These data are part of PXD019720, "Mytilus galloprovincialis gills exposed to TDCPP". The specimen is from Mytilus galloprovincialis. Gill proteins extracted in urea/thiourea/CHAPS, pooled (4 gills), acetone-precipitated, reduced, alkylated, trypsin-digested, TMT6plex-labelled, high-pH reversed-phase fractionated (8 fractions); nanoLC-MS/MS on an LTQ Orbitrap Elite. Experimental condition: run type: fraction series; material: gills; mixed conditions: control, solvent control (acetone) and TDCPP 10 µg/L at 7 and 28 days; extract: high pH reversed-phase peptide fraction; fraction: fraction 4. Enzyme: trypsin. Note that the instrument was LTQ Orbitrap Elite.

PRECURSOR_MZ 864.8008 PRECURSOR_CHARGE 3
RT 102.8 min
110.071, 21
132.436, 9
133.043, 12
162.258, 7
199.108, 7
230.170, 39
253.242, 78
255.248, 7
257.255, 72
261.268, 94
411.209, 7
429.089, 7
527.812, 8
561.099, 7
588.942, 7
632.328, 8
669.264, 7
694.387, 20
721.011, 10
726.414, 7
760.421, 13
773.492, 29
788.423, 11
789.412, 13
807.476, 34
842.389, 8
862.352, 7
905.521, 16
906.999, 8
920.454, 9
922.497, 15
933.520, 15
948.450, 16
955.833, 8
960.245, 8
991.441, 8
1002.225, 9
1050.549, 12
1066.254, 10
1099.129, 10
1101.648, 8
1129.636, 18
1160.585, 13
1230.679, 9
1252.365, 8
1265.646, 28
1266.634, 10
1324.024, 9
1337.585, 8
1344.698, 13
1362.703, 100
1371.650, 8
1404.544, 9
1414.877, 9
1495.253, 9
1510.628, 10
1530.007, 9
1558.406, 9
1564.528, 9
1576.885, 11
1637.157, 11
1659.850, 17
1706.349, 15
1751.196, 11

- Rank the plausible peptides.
  (+229.16)-K(+229.16)ADC(+57.02)PVTPSQQDIGVTYVR 0.99

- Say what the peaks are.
  133.04 → Imm-C(cam)
230.17 → cleaved tag
694.39 → y6
773.49 → b3
807.48 → y7
905.52 → a4
922.50 → y8
933.52 → b4
1050.55 → y9
1101.65 → a6
1129.64 → b6
1160.59 → y10-H2O
1230.68 → b7
1265.65 → y11
1344.70 → y12-H2O
1362.70 → y12
1659.85 → y15

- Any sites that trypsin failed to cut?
  1 altogether: after K1.

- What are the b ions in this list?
  b3, b4, b6 and b7.

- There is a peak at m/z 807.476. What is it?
  The ion y7 gives the peak at m/z 807.476; it corresponds to the last 7 residues (IGVTYVR), charge 1+.

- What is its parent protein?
  Short-chain collagen C4-like (MGAL_10B010155, A0A8B6FCM8), residues 47 to 65 (shared; other genes: 1).